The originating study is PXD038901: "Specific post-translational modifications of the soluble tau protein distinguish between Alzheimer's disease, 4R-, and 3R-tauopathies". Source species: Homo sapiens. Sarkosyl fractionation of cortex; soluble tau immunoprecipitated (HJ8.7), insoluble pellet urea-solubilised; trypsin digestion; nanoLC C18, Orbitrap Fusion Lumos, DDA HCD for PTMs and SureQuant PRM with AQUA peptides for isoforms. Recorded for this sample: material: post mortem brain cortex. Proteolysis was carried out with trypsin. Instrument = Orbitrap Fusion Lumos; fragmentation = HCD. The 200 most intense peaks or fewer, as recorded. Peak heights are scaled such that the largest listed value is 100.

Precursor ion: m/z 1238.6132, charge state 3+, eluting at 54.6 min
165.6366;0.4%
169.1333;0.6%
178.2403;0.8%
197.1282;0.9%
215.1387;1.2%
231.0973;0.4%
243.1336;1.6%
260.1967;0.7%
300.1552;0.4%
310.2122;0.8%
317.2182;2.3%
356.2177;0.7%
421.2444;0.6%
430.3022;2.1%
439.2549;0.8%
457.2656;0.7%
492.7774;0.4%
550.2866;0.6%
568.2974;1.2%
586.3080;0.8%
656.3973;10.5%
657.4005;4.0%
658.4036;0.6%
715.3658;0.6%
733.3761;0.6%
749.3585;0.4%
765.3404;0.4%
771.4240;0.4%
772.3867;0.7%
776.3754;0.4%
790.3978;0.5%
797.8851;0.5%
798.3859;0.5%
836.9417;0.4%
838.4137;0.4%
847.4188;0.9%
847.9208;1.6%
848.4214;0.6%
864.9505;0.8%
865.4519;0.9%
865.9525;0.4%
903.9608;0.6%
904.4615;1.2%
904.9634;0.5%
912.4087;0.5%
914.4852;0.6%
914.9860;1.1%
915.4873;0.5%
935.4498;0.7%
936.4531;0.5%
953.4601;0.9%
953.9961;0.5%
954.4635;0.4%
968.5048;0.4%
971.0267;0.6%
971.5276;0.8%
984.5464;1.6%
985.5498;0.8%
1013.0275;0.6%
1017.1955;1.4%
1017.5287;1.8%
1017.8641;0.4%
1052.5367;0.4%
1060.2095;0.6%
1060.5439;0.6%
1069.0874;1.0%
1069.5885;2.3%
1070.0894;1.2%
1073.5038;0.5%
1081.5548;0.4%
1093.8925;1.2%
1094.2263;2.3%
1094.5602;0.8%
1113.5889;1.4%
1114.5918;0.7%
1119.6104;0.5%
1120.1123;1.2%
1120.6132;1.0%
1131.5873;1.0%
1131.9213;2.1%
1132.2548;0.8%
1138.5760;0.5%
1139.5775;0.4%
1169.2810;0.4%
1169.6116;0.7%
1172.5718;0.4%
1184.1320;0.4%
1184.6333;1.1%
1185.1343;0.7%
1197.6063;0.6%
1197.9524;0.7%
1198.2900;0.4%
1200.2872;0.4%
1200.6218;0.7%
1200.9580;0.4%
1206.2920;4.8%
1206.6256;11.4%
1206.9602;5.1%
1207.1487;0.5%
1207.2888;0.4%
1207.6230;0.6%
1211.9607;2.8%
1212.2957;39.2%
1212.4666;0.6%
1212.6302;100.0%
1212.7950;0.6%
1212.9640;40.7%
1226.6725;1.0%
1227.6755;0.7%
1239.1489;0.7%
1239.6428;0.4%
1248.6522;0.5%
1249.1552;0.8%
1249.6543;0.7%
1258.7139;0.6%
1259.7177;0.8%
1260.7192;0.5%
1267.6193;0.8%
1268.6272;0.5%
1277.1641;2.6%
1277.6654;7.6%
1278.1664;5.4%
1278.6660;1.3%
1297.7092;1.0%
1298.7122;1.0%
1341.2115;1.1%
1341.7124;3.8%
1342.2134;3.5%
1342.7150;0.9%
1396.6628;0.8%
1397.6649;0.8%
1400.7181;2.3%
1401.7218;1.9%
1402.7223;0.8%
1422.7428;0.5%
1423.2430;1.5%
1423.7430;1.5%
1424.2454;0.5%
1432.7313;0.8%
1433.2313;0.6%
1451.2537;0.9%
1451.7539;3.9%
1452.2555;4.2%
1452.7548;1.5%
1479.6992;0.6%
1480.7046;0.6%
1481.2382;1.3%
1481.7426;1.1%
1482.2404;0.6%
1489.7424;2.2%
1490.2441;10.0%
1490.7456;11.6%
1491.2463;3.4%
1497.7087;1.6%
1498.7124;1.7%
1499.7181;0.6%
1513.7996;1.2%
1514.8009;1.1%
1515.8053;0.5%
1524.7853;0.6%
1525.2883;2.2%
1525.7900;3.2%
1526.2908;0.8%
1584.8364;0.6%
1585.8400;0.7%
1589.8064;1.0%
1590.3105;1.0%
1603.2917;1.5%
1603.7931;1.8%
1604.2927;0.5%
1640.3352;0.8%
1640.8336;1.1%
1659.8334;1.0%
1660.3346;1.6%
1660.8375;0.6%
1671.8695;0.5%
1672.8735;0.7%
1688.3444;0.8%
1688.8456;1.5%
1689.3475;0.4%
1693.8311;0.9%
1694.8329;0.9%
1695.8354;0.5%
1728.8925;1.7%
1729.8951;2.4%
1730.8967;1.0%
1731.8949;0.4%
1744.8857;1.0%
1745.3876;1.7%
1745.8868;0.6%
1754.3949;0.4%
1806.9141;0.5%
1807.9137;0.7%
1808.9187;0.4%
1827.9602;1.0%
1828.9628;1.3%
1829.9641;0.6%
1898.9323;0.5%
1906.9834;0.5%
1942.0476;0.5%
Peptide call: RQQLPGNATDWIWAGLDPDTDYDVALVPESNVR with an M+2 precursor
Certainty: 55%
Lower-ranked matches: none
Identified fragments: 457.27 (y8(2+)), 492.78 (y9(2+)), 847.92 (b15(2+)), 848.42 (b15(2+)+i), 904.46 (b16(2+)), 904.96 (b16(2+)+i), 953.46 (b17-NH3(2+)), 984.55 (y9), 985.55 (y9+i), 1073.50 (y20(2+)), 1081.55 (b10), 1267.62 (b11), 1268.63 (b11+i), 1497.71 (b27-NH3(2+)), 1807.91 (b16), 1808.92 (b16+i)